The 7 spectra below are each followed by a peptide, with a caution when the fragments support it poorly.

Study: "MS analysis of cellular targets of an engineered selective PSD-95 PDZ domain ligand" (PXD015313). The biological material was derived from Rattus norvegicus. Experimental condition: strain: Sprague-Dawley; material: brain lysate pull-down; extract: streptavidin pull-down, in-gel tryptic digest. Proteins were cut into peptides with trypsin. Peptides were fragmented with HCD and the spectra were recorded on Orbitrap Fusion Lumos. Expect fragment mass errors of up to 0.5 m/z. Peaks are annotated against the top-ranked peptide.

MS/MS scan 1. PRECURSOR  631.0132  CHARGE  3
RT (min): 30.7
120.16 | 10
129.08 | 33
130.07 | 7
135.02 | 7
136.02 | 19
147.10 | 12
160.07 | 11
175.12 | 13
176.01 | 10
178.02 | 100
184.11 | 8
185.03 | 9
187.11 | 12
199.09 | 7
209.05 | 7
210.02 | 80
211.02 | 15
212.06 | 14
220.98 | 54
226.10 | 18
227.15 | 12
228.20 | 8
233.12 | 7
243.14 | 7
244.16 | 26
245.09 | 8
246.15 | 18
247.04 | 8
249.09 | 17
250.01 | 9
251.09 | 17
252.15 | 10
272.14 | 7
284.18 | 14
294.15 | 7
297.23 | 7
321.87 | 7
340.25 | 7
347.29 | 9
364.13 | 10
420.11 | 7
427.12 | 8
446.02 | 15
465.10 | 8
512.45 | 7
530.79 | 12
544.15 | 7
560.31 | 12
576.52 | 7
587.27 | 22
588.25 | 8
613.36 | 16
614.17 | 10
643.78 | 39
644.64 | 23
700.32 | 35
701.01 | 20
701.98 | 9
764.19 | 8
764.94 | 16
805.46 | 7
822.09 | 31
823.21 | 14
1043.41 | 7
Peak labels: y1 +R = 175.12 | y3 +AC(+71.04) = 420.11 | y9++ = 530.79 | y11++ +LI = 643.78 | y12++ +I = 700.32 | y13++ +K = 764.94 | y14++ +D = 822.09 | b2 +TF = 249.09 | b3 +D = 364.13 | y9-NH3 = 1043.41 | a2 = 220.98 | imm(F) = 120.16
Top candidate: TFDKILIANRGEIAC(+71.04)R (confidence 0.70)

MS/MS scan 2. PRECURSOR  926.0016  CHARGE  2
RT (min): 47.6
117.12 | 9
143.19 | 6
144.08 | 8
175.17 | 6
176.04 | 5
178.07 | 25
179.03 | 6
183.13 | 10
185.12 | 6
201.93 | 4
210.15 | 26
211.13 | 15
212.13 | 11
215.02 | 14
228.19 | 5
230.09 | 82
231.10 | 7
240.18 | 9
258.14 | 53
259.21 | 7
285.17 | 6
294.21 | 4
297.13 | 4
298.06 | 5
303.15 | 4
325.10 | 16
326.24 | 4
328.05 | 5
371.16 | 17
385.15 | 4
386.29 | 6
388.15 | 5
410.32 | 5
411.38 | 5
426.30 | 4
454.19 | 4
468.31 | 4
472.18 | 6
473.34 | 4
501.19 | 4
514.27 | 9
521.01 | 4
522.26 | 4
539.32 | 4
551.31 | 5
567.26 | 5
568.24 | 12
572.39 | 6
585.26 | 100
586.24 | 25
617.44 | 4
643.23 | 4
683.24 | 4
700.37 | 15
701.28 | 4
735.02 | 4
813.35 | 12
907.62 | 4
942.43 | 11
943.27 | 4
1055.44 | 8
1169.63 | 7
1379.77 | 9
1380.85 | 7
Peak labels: y1 +R = 175.17 | y2 +Q = 303.15 | y5 +PNA = 585.26 | y6 +D = 700.37 | y7 +I = 813.35 | y8 +E = 942.43 | y9 +L = 1055.44 | y10 +N = 1169.63 | y12 +PL = 1379.77 | b2 +(+57.02)-SL = 258.14 | b3 +L = 371.16 | b4 +T = 472.18 | y2-H2O = 285.17 | y5-H2O = 567.26 | y5-NH3 = 568.24 | y6-NH3 = 683.24 | b2-H2O = 240.18 | b4-H2O = 454.19 | b5-H2O = 551.31 | a1 = 117.12 | a2 = 230.09 | y5 13C = 586.24 | y6 13C = 701.28 | y8 13C = 943.27 | y12 13C = 1380.85
Top candidate: (+57.02)-SLLTPLNLEIDPNAQR (confidence 0.75)

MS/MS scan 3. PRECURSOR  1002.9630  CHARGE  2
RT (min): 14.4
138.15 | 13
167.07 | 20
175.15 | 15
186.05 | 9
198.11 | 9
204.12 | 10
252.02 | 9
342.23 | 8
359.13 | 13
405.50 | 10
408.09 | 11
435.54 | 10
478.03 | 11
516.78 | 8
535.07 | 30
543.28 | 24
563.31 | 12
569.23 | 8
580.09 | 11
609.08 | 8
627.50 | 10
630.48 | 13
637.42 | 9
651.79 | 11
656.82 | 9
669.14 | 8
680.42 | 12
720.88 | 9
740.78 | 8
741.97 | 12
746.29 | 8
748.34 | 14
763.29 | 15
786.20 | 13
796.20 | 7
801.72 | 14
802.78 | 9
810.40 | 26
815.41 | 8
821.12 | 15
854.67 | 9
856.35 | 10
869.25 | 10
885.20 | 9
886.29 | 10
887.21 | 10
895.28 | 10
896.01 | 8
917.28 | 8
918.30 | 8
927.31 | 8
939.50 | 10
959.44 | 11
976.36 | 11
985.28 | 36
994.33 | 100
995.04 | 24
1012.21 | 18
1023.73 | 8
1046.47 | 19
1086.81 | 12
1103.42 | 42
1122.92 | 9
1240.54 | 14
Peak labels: y1 +R = 175.15 | y3 +PS = 359.13 | y5 +PS = 543.28 | y8 +GQS = 815.41 | y12 = 1103.42 | y13 +H = 1240.54 | y16++ +H(+57.02)GQ = 810.40 | b6 = 637.42 | b2-H2O = 198.11 | b5-NH3 = 563.31 | b7-NH3 = 748.34 | b9 or y10 = 959.44 | y11 or b10 = 1046.47 | precursor-H2O++ = 994.33
Top candidate: QSLGH(+57.02)GQHGSGSGQSPSPSR (confidence 0.55); (+57.02)-QSLGHGQHGSGSGQSPSPSR (confidence 0.15)

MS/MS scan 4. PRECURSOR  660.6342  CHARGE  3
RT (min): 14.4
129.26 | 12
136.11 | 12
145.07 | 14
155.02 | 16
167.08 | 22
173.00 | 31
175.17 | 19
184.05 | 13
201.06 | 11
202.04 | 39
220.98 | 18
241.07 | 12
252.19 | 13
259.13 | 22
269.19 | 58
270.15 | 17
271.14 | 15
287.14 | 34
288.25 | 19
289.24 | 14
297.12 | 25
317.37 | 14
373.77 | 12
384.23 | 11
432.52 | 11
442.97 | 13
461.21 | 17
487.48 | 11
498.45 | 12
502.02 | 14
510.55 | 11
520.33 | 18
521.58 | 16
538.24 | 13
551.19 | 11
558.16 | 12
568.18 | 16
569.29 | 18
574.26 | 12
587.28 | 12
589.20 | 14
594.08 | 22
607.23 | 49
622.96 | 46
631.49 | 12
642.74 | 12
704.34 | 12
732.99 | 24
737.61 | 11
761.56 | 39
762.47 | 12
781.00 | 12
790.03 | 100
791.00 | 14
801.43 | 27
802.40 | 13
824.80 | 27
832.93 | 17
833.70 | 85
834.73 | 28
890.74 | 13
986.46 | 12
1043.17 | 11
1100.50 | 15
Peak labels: y1 +R = 175.17 | y6 = 520.33 | y7 +S = 607.23 | y8 +H(+57.02) = 801.43 | y10 +GK = 986.46 | y12 +GG = 1100.50 | y14++ +GS = 622.96 | y15++ +Y = 704.34 | y16++ +G = 732.99 | y17++ +G = 761.56 | y18++ +G = 790.03 | y19++ +S = 833.70 | b3 +GGS = 202.04 | b5-H2O = 384.23 | b8++ or a4 = 287.14 | imm(Y) = 136.11 | y8 13C = 802.40
Top candidate: GGSISGGGYGSGGGKH(+57.02)SSGGGSR (confidence 0.70)

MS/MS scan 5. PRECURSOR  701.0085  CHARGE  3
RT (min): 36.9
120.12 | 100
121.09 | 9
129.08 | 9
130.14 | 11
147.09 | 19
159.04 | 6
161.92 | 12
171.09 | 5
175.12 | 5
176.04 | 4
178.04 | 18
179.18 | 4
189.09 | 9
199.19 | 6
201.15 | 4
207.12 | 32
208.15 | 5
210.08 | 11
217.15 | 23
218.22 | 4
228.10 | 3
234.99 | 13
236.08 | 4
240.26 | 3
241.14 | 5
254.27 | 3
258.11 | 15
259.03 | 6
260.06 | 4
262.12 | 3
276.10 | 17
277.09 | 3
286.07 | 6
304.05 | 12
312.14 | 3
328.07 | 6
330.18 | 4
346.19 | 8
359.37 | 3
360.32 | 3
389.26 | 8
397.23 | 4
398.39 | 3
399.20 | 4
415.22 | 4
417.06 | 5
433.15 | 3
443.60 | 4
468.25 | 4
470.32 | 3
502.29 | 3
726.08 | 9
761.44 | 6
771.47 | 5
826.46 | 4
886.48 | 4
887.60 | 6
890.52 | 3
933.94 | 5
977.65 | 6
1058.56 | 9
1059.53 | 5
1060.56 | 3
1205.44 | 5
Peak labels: y1 +K = 147.09 | y2 +E = 276.10 | y3 +I = 389.26 | y4 +L = 502.29 | y6 +RL = 771.47 | y7 +D = 886.48 | y9 +GD = 1058.56 | y13++ = 726.08 | y14++ +A = 761.44 | y16++ +Q(+0.98)E = 890.52 | y17++ +S = 933.94 | y18++ +S = 977.65 | b2 +FS = 234.99 | y1-H2O = 129.08 | y1-NH3 = 130.14 | y2-H2O = 258.11 | b2-H2O = 217.15 | b3-H2O = 304.05 | b4-H2O = 433.15 | a2 = 207.12 | imm(F) = 120.12 | y9 13C = 1059.53
Top candidate: FSSQ(+0.98)EAASSFGDDRLLIEK (confidence 0.90)

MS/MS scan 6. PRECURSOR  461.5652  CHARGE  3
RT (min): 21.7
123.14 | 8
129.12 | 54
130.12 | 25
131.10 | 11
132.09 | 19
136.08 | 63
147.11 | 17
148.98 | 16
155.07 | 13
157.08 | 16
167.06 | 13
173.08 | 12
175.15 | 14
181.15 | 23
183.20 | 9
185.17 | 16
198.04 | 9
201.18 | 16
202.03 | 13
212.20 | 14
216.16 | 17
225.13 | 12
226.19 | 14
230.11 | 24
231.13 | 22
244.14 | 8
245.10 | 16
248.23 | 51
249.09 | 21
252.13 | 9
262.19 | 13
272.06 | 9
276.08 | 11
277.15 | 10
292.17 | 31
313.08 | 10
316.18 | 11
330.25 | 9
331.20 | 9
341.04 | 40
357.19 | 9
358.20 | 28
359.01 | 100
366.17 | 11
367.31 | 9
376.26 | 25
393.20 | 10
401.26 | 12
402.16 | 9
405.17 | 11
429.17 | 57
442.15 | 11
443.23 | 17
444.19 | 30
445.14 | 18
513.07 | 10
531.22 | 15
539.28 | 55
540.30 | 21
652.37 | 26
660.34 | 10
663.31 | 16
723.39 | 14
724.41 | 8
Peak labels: y1 +K = 147.11 | y2 +T = 248.23 | y3 +Q = 376.26 | y4 +Y = 539.28 | y5 +L = 652.37 | y6 +A = 723.39 | b2 +SK = 216.16 | b3 +D = 331.20 | b5 +EA = 531.22 | b6 +E = 660.34 | b7++ +A = 366.17 | y1-H2O = 129.12 | b4-NH3 = 443.23 | imm(Y) = 136.08 | y4 13C = 540.30 | y6 13C = 724.41
Top candidate: SKDEAEALYQTK (confidence 0.60); (+27.99)-SKSEAEALYQTK (confidence 0.20); SKS(+27.99)EAEALYQTK (confidence 0.05)

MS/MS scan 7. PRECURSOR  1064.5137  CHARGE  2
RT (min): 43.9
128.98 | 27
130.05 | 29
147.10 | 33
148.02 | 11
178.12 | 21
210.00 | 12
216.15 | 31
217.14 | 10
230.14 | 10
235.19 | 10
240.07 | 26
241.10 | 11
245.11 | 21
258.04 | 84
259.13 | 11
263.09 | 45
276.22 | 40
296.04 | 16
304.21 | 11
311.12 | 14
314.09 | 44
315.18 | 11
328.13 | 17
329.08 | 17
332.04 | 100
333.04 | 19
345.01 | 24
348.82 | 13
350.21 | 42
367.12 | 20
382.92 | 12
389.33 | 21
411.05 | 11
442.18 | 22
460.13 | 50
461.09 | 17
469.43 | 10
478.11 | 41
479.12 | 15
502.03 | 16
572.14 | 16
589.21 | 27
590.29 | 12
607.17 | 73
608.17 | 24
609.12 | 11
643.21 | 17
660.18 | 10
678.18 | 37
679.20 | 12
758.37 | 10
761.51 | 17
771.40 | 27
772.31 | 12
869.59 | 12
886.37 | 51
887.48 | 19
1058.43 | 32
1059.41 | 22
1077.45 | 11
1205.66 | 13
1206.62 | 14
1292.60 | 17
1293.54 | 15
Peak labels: y1 +K = 147.10 | y2 +E = 276.22 | y3 +I = 389.33 | y4 +L = 502.03 | y6 +RL = 771.40 | y7 +D = 886.37 | y9 +GD = 1058.43 | y10 +F = 1205.66 | y11 +S = 1292.60 | y14++ +AAS = 761.51 | b2 +(+27.99)-FS = 263.09 | b3 +S = 350.21 | b4 +Q = 478.11 | b5 +E = 607.17 | b6 +A = 678.18 | y1-H2O = 128.98 | y1-NH3 = 130.05 | y2-H2O = 258.04 | b2-H2O = 245.11 | b3-H2O = 332.04 | b4-H2O = 460.13 | b5-H2O = 589.21 | b6-H2O = 660.18 | a2 = 235.19 | b4 13C = 479.12 | b5 13C = 608.17 | b6 13C = 679.20 | y6 13C = 772.31 | y7 13C = 887.48 | y9 13C = 1059.41 | y11 13C = 1293.54
Top candidate: (+27.99)-FSSQEAASSFGDDRLLIEK (confidence 0.90)